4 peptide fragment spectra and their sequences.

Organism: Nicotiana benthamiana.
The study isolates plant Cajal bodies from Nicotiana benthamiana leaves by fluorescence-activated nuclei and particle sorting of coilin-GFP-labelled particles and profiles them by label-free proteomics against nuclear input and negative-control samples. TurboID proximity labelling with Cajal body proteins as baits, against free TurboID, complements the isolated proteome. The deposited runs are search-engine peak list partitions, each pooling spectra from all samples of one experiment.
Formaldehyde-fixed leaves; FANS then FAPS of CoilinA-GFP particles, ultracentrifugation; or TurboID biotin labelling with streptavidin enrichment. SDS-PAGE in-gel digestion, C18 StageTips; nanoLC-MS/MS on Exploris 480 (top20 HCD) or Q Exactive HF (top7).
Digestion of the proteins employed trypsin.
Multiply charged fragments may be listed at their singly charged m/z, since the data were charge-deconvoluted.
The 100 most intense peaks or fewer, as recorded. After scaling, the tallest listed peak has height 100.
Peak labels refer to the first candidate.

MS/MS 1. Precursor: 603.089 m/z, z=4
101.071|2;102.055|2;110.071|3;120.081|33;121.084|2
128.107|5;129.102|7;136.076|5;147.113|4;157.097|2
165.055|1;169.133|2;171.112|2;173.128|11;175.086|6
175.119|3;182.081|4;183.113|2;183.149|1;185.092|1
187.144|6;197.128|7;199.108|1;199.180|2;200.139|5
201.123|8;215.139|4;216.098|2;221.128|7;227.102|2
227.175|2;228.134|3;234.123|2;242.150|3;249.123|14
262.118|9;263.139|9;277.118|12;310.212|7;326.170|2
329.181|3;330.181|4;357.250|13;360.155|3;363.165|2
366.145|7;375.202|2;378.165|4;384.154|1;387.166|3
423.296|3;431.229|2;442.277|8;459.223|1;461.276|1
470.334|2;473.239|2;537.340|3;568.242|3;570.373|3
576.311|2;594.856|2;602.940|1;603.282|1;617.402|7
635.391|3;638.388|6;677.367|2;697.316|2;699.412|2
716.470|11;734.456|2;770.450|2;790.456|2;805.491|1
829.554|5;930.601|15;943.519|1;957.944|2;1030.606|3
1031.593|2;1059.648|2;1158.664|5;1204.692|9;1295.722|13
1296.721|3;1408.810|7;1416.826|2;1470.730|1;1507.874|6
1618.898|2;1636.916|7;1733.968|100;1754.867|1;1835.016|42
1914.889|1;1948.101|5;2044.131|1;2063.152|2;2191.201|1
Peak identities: 101.071 -> imm(Q), 102.055 -> imm(E), 110.071 -> imm(H), 120.081 -> imm(F), 121.084 -> imm(F) isotope, 171.112 -> internal AV, 173.128 -> a2, 175.119 -> y1, 183.113 -> b2-H2O, 187.144 -> internal LT-CO, 197.128 -> internal LT-H2O, 199.108 -> internal TP, 200.139 -> internal NL-CO, 201.123 -> b2, 215.139 -> internal LT, 221.128 -> internal TF-CO, 227.102 -> internal PE, 228.134 -> internal NL, 234.123 -> internal FN-CO, 242.150 -> internal QI, 249.123 -> internal TF, 262.118 -> internal FN, 326.170 -> internal PEV, 329.181 -> internal NLT, 330.181 -> b3-H2O, 363.165 -> internal TFN, 375.202 -> internal FNL, 442.277 -> y4, 570.373 -> y5, 576.311 -> internal PEVIH, 699.412 -> y6, 770.450 -> y7, 1030.606 -> y9, 1158.664 -> y10, 1295.722 -> y11, 1296.721 -> y11 isotope, 1408.810 -> y12, 1507.874 -> y13, 1618.898 -> y14-H2O, 1636.916 -> y14, 1733.968 -> y15, 1835.016 -> y16, 1948.101 -> y17, 2044.131 -> y18-H2O, 2191.201 -> y19-H2O
Candidate: VTFNLTPEVIHQIFAEKPAVR (firm, 99%)
Share of listed intensity explained: 63%
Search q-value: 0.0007

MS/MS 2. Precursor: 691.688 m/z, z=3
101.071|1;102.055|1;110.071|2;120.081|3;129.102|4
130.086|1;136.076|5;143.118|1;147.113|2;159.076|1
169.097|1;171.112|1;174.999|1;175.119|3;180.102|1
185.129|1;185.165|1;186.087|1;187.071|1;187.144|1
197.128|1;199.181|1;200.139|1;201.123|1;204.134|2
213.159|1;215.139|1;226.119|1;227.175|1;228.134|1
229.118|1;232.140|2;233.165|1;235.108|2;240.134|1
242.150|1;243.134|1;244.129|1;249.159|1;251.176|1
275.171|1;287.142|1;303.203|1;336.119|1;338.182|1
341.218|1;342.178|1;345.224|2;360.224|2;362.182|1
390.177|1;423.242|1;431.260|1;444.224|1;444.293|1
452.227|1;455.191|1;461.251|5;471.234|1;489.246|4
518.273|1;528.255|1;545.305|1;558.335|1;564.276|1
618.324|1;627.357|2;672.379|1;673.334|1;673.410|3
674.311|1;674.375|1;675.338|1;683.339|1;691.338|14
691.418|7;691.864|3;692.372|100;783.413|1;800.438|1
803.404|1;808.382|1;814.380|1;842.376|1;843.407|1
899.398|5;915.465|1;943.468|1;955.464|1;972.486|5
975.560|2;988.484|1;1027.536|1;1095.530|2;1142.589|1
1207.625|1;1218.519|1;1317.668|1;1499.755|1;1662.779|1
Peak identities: 101.071 -> imm(Q), 120.081 -> imm(F), 175.119 -> y1, 226.119 -> b2-H2O, 228.134 -> internal GLG, 232.140 -> y2, 244.129 -> b2, 345.224 -> y3, 444.293 -> y4, 558.335 -> y5, 618.324 -> b5, 672.379 -> y6, 783.413 -> y7-NH3, 800.438 -> y7, 803.404 -> b7, 915.465 -> y8, 955.464 -> y9-NH3, 972.486 -> y9, 988.484 -> b9, 1142.589 -> y11
Candidate: DKFNLGQQGLGDQNNVLGR (firm, 99%)
Share of listed intensity explained: 12%
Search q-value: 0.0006

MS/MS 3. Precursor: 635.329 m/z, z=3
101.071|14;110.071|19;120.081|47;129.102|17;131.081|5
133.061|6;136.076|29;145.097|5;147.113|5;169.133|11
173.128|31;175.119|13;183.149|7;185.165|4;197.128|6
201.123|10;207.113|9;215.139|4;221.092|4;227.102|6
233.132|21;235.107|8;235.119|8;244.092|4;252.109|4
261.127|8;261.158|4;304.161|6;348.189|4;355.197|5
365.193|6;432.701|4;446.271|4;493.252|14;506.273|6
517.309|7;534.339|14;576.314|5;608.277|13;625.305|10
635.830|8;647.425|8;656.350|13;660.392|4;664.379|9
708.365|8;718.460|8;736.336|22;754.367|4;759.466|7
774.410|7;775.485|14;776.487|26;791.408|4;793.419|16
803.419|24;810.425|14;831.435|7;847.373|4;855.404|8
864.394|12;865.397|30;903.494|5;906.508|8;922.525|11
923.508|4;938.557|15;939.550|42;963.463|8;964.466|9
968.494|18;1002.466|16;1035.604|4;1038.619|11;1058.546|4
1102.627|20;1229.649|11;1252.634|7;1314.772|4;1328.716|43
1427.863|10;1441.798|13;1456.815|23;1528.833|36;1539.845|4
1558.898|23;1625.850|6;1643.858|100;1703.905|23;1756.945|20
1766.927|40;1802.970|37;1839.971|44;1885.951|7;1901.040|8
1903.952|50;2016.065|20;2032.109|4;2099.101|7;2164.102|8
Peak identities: 175.119 -> y1, 197.128 -> b2-CH4SO, 233.132 -> a2, 261.127 -> b2, 304.161 -> y2, 656.350 -> y11-NH3^2+, 938.557 -> b9-CH4SO, 1229.649 -> y10, 1328.716 -> y11, 1441.798 -> y12, 1528.833 -> y13, 1625.850 -> y14-H2O, 1643.858 -> y14, 1756.945 -> y15
Candidate: M[Oxidation]LDSIVTLLSRPEEER (good, 95%)
Share of listed intensity explained: 22%
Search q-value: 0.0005

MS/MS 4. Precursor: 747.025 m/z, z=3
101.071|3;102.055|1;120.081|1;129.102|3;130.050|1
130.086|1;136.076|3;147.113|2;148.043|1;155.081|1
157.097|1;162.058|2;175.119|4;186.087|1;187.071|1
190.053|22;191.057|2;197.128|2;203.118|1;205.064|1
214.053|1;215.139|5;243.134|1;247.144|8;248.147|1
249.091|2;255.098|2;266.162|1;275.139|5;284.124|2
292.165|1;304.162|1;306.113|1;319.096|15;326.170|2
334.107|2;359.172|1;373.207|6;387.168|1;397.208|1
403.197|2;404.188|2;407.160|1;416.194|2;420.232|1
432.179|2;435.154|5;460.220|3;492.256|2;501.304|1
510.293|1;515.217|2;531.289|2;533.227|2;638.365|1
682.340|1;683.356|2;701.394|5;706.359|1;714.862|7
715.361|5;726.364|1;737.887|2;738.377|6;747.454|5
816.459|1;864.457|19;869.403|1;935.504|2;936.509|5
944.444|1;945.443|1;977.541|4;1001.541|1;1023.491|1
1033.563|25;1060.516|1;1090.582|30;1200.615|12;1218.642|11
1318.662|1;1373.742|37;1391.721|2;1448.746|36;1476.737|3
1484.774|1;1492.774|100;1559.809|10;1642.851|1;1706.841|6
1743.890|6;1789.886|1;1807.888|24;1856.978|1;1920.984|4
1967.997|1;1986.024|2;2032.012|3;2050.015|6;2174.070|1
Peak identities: 102.055 -> imm(E), 129.102 -> y1-H2O, 130.086 -> y1-NH3, 147.113 -> y1, 162.058 -> a1, 190.053 -> b1, 191.057 -> b1 isotope, 255.098 -> b2-CH4SO, 284.124 -> internal GEP, 306.113 -> internal TM[Oxidation]G, 319.096 -> b2, 334.107 -> internal M[Oxidation]GE, 373.207 -> y3, 397.208 -> internal PGEI, 404.188 -> a3, 432.179 -> b3, 435.154 -> internal TM[Oxidation]GE, 492.256 -> internal PEHK, 501.304 -> y4, 510.293 -> internal PGEIL, 515.217 -> b4-H2O, 533.227 -> b4, 638.365 -> y5, 864.457 -> y7, 977.541 -> y8, 1373.742 -> y12, 1484.774 -> y13-H2O, 1559.809 -> y14, 1642.851 -> y15-CH4SO, 1706.841 -> y15, 1743.890 -> y16-CH4SO, 1789.886 -> y16-H2O, 1807.888 -> y16, 1856.978 -> y17-CH4SO, 1920.984 -> y17, 1986.024 -> y18-CH4SO, 2032.012 -> y18-H2O, 2050.015 -> y18
Candidate: [Acetyl]-M[Oxidation]EITM[Oxidation]GEPGEILPEHKPEK (firm, 99%)
Share of listed intensity explained: 38%
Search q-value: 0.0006